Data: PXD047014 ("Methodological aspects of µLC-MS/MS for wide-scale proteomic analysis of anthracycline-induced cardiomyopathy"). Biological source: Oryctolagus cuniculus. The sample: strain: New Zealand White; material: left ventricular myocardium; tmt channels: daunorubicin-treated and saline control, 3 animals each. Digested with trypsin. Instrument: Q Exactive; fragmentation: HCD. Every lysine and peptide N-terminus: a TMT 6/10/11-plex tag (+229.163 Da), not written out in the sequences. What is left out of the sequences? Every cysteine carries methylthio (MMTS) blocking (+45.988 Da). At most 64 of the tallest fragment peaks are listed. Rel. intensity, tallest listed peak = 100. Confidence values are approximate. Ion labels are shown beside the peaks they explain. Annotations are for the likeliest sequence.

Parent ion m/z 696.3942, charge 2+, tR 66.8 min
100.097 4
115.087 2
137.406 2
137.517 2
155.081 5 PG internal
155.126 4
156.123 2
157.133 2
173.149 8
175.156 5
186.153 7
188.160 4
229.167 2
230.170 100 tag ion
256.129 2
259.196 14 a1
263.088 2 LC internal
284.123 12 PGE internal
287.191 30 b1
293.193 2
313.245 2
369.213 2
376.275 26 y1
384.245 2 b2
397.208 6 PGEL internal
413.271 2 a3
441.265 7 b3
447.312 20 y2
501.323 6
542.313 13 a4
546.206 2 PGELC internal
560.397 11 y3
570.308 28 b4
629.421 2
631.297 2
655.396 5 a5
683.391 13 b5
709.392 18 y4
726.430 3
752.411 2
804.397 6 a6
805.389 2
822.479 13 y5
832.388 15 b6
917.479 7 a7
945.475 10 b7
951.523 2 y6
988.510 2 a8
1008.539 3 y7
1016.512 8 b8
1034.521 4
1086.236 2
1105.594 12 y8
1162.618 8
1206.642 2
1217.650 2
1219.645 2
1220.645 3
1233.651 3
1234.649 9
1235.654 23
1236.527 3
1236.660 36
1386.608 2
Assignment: GPGELCLAK
ID confidence: confident, 99%
Elemental formula: C55[13C]8H108N12[15N]2O16S2
Calculated monoisotopic mass: 1390.7718 Da
Precursor mass error: +1.5 ppm
Intensity explained: 70%
Backbone bonds with an ion: 8 of 8
From protein: Xin actin binding repeat containing 1 (XIRP1, G1U037)
Stretches of unproven order: none